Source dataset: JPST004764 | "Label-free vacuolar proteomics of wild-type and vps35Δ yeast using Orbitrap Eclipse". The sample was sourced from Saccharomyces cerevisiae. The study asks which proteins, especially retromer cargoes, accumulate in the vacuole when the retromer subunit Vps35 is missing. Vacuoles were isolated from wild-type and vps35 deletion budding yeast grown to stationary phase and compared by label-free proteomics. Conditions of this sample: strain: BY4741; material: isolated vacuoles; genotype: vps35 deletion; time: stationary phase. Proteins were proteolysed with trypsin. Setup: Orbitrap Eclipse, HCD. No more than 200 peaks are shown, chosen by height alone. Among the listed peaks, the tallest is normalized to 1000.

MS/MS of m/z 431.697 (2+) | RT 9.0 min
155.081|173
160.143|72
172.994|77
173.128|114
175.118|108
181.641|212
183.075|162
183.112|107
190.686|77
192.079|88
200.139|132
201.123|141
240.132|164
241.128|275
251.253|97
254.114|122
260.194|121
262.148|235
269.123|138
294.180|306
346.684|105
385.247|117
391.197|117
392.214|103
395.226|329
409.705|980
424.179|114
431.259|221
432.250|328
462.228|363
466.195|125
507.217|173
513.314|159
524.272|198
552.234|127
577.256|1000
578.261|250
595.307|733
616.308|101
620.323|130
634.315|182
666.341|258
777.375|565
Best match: DGIDAESR (0.99)
Chemical formula: C33H55N11O16
Theoretical neutral mass: 861.3828 Da
Cleavages seen: 5 of 7
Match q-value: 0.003
Peaks accounted for: y1 +R at 175.118, y2 +S at 262.148, y3 +E at 391.197, y4 +A at 462.228, y5 +D at 577.256, y5 isotope at 578.261